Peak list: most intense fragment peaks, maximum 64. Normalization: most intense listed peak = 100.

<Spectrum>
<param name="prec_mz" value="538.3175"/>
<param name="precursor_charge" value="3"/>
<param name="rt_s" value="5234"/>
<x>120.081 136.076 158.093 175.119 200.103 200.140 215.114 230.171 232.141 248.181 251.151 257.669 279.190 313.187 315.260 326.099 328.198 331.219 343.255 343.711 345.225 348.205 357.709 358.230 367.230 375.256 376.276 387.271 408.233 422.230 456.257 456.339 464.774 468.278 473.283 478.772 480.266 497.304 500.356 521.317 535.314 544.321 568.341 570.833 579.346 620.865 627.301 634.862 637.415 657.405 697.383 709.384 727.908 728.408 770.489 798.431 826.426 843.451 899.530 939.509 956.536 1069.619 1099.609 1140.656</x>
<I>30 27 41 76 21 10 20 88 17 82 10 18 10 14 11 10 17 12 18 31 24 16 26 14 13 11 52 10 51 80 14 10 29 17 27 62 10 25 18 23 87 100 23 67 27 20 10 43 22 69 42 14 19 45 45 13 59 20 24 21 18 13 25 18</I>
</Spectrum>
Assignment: [TMT6plex]-QRAEELLAQLGR
Probability correct: 99%
Chemical formula: C66[13C]4H122N21[15N]O21
Error: +2.9 ppm
Explained intensity: 65%
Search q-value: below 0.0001
From protein: Myosin-14 (Myh14, Q6URW6)
Species: Mus musculus
Neutral mass: 1611.931 Da
Order not fixed by the main ion series: A3-E4
Marked peaks:
158.09 → y1-NH3
175.12 → y1
200.10 → int. AQ
215.11 → y2-NH3
230.17 → tag ion
232.14 → y2
257.67 → b2++
313.19 → int. LAQ
328.20 → y3-NH3
345.23 → y3
357.71 → b4++
358.23 → b1
422.23 → b5++
456.26 → y4-NH3
473.28 → y4
478.77 → b6++
497.30 → b2-NH3
535.31 → b7++
544.32 → y5
568.34 → b3-NH3
570.83 → b8++
634.86 → b9++
657.41 → y6
697.38 → b4-NH3
770.49 → y7
826.43 → b5-NH3
843.45 → b5
899.53 → y8
939.51 → b6-NH3
956.54 → b6
1069.62 → b7
1099.61 → y10
1140.66 → b8

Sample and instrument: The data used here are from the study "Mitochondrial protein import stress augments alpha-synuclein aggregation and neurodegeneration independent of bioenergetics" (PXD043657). This sample is of Mus musculus origin. Recorded for this sample: material: spinal cord, Triton X-100 insoluble fraction; extract: 0.5% Triton X-100 insoluble fraction. Protein digestion was performed with trypsin. Instrument: Orbitrap Fusion Lumos.